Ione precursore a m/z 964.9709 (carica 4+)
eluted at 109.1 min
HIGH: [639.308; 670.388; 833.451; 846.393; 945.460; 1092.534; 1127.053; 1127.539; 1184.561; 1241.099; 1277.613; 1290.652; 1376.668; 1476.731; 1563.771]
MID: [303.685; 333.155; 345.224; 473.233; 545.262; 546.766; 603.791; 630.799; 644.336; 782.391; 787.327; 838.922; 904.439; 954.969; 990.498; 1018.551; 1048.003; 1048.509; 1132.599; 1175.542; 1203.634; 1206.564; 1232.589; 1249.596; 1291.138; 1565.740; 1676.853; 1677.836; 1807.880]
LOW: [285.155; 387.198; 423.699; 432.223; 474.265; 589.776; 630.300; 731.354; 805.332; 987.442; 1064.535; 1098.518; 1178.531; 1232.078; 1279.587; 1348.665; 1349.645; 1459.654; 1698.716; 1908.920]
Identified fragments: 945.460: b9, 639.308: b12++, 846.393: b8, 670.388: y6, 1241.099: y24++, 1563.771: y15, 1184.561: y23++, 833.451: y7, 1277.613: b12, 1092.534: b10, 1290.652: y25++, 1127.053: y22++, 1376.668: b13, 1476.731: y14, 603.791: b11++, 990.498: y19++, 1232.589: y24-NH3++, 1676.853: y16, 954.969: y18++, 1048.509: y20++ isotope, 644.336: b6, 782.391: y15++, 1132.599: y10, 1206.564: b11, 1018.551: y9, 473.233: b9++, 904.439: y17++, 1807.880: y17, 333.155: internal FNA, 1203.634: y11, 546.766: b10++, 545.262: b5, 1048.003: y20++, 630.799: b12-NH3++, 1175.542: y23-H2O++, 345.224: y3, 838.922: y16++, 423.699: b8++, 1098.518: y21++, 731.354: b7, 1232.078: y24-H2O++, 474.265: y4, 285.155: internal NAV, 1064.535: a10, 630.300: b12-H2O++, 432.223: internal VFNA, 1908.920: y18
Proposed sequence: ATRSEVSDVFNAVIDGTDATMLSGESANGKYPVEAVR
Est. probability: 99%
Modified residues: none | Chemical formula: C163H262N46O60S | Theoretical neutral mass: 3855.8585 Da | Error: -1.0 ppm | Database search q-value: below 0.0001 | Protein match: Pyruvate kinase (pyk, A0AAX1K3G1) | Taxon: Streptococcus mutans | Residues whose order the peaks leave open: A1-E5, G24-S26, G29-K30, P32-V33, A35-R37

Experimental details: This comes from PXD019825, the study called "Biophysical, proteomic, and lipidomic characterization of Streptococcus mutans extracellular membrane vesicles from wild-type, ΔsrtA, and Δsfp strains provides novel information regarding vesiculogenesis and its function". Sample origin: Streptococcus mutans serotype C. Digest: trypsin. Acquired on Q Exactive HF.